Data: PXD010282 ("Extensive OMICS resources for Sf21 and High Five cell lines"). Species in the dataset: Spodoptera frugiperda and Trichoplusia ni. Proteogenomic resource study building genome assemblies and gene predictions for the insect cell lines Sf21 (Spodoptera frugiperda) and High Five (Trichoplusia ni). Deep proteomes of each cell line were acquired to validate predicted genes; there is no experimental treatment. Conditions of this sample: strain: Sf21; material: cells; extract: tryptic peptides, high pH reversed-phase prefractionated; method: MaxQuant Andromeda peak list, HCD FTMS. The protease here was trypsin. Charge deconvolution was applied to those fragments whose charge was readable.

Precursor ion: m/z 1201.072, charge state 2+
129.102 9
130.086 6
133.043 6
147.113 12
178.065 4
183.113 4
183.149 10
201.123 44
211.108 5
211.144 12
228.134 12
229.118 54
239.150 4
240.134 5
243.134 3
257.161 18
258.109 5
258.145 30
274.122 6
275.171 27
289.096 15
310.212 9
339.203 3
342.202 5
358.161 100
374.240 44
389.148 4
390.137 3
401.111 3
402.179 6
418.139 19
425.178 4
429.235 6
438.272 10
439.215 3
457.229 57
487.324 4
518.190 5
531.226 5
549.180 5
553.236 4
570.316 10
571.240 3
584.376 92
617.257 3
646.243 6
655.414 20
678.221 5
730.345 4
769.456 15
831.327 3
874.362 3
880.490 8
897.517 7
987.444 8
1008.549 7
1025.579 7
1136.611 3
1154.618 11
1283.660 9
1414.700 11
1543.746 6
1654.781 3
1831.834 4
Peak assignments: 147.113 -> y1 +K | 275.171 -> y2 +Q | 374.240 -> y3 +V | 487.324 -> y4 +I | 584.376 -> y5 +P | 655.414 -> y6 +A | 769.456 -> y7 +N | 897.517 -> y8 +Q | 1025.579 -> y9 +Q | 1154.618 -> y10 +E | 1283.660 -> y11 +E | 1414.700 -> y12 +M | 1543.746 -> y13 +E | 1831.834 -> y15 +C(+57.02)Q | 229.118 -> b2 +DI | 358.161 -> b3 +E | 457.229 -> b4 +V | 570.316 -> b5 +I | 730.345 -> b6 +C(+57.02) | 987.444 -> b8 +QE | 129.102 -> y1-H2O | 130.086 -> y1-NH3 | 257.161 -> y2-H2O | 258.145 -> y2-NH3 | 880.490 -> y8-NH3 | 1008.549 -> y9-NH3 | 1136.611 -> y10-H2O | 1654.781 -> y14-NH3 | 211.108 -> b2-H2O | 439.215 -> b4-H2O | 201.123 -> a2 | 429.235 -> a4 | 183.149 -> int(PI-CO) | 211.144 -> int(PI) | 228.134 -> int(VQ) | 243.134 -> int(IE) | 258.109 -> int(QE) | 274.122 -> int(IC(+57.02)) | 289.096 -> int(C(+57.02)Q) | 310.212 -> int(PIV) | 342.202 -> int(IEV) | 389.148 -> int(QEM) | 402.179 -> int(IC(+57.02)Q) | 418.139 -> int(C(+57.02)QE) | 438.272 -> int(PIVQ) | 518.190 -> int(QEME) | 531.226 -> int(IC(+57.02)QE) | 549.180 -> int(C(+57.02)QEM) | 133.043 -> imm. C(cam)
Interpretation: DIEVIC(+57.02)QEMEEQQNAPIVQK (very high)
Elemental formula: C100H165N27O37S2; Theoretical neutral mass: 2400.1301 Da; Share of listed intensity explained: 93%; Bond coverage: 18 of 19; Precursor neutral mass: 2400.129 Da; Stretches of unproven order: D1-I2